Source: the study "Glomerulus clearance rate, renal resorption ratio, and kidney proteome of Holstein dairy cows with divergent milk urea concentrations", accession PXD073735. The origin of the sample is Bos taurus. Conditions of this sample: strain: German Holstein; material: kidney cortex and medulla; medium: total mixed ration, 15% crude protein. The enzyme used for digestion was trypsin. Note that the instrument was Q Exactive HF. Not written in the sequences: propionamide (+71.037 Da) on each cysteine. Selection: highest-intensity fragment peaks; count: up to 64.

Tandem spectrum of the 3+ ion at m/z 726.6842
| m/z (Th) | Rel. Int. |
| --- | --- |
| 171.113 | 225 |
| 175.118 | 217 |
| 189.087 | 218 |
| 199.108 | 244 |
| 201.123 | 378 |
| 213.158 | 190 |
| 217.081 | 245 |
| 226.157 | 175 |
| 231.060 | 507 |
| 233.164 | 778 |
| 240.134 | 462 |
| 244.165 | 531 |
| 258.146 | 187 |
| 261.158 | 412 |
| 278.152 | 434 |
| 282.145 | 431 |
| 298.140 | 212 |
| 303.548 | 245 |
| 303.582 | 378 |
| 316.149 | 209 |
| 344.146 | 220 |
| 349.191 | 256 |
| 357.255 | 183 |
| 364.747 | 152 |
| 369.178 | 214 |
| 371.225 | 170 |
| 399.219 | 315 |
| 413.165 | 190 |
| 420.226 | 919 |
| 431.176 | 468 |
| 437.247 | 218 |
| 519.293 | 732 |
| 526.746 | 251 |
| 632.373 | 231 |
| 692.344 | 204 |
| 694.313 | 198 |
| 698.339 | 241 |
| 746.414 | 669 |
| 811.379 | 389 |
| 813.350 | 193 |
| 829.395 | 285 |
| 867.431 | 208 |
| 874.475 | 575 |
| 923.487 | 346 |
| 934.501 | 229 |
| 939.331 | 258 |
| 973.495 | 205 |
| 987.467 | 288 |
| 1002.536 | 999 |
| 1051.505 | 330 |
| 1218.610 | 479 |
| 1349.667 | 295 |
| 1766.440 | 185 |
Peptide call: N(deam)DLSPTTVMSEGAQNIVAAMK (very strong, 98%)
Molecular formula: C90H152N24O34S2; Calculated monoisotopic mass: 2177.0344 Da; Matched intensity: 54%; Source protein: Flavin reductase (NADPH) (BLVRB, P52556); Protein positions: 79-99; Observed mass: 2177.031 Da; Order taken from the database: N1-D2, P5-V8, S10-E11, G12-A13, M20-K21
Fragment ions: 1002.536 y10, 420.226 y4, 519.293 y5, 746.414 y7, 874.475 y8, 231.060 b2, 1218.610 y12, 431.176 b4, 278.152 y2, 811.379 b8-H2O, 201.123 int LS, 399.219 int LSPT, 1349.667 y13, 829.395 b8, 349.191 y3, 217.081 int SE, 199.108 int PT, 632.373 y6, 171.113 int VA, 344.146 b3, 189.087 int SE-CO, 316.149 a3, 413.165 b4-H2O, 213.158 int IV